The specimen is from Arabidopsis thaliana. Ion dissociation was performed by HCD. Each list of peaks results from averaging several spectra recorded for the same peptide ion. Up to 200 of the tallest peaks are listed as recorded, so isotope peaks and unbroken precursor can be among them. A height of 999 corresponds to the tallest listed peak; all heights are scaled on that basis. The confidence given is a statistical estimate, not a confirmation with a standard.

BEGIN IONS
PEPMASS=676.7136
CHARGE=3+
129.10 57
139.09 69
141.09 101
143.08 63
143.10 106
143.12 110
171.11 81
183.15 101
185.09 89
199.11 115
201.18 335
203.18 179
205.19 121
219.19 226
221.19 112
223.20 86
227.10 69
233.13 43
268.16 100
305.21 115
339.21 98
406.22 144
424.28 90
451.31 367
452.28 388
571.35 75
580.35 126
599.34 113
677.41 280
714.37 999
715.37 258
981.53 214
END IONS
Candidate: (+304.21)-FFDPLGLAADPEK(+304.21) 99%
PTMs: an iTRAQ 8-plex tag on the N-terminus and an iTRAQ 8-plex tag on K13
Elemental formula: C81[13C]14H146N20[15N]2O26
Calculated mass: 2027.1189 Da
Share of listed intensity explained: 62%
Backbone bonds with an ion: 7 of 12
Protein match: Chlorophyll a-b binding protein CP29.1, chloroplastic (LHCB4.1, Q07473)
Protein positions: 222-234
Protein's organism: Arabidopsis thaliana
Ions assigned:
- 143.08: internal AA
- 143.12: internal LG-CO
- 171.11: internal LG
- 199.11: internal PE-CO
- 227.10: internal PE
- 268.16: internal PLG
- 305.21: cleaved tag
- 339.21: y3²⁺
- 424.28: a1
- 451.31: y1
- 452.28: b1
- 571.35: a2
- 580.35: y2
- 599.34: b2
- 714.37: b3
- 715.37: b3 M+1
- 981.53: b6